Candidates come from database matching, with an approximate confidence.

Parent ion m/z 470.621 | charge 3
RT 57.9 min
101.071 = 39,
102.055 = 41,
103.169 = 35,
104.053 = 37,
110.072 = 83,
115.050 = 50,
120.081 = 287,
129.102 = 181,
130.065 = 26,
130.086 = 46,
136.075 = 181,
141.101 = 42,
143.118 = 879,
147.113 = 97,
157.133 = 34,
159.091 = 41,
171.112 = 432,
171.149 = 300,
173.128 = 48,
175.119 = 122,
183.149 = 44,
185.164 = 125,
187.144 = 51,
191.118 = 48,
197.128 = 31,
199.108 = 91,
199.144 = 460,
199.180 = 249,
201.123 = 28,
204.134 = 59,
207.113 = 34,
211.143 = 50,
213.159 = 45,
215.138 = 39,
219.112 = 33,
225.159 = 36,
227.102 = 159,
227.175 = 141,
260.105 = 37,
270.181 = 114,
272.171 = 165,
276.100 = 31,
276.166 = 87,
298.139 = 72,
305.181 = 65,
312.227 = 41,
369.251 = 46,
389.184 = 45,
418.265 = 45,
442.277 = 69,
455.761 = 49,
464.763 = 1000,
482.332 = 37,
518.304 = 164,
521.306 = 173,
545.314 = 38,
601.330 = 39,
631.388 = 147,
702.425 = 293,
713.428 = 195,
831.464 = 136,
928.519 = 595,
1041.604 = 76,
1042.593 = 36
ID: AVVVLPEALK[GG]TR
Probability correct: 0.99
PTMs: a diglycine remnant of ubiquitin on K10
Molecular formula: C63H112N18O18
Matched intensity: 68%
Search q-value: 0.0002
Observed mass: 1408.841 Da
Residues whose order the peaks leave open: A1-V2
Peak identities: 464.763 y7++, 143.118 a2, 928.519 y7, 199.144 internal-VV, 171.112 b2, 171.149 internal-VV-CO, 702.425 y5, 521.306 y8++, 518.304 y3, 227.102 internal-PE, 631.388 y4, 831.464 y6, 185.164 internal-VL-CO, 175.119 y1, 270.181 b3, 199.108 internal-PE-CO, 276.166 y2, 1041.604 y8, 298.139 internal-PEA, 211.143 internal-LP, 455.761 y7-H2O++, 369.251 b4, 213.159 internal-VL, 183.149 internal-LP-CO, 312.227 internal-VVL, 102.055 immonium E, 482.332 b5

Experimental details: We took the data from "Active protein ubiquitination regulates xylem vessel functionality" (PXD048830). The origin of the sample is Arabidopsis thaliana. Sample conditions: material: seedling; treatment: dexamethasone (DEX); dose: 10 uM; time: 6 h; medium: Murashige and Skoog medium; extract: ubiquitin remnant (K-ε-GG) peptide immunoprecipitation. Cleaved with trypsin. Fragment spectra were generated by HCD and measured on Q Exactive Plus.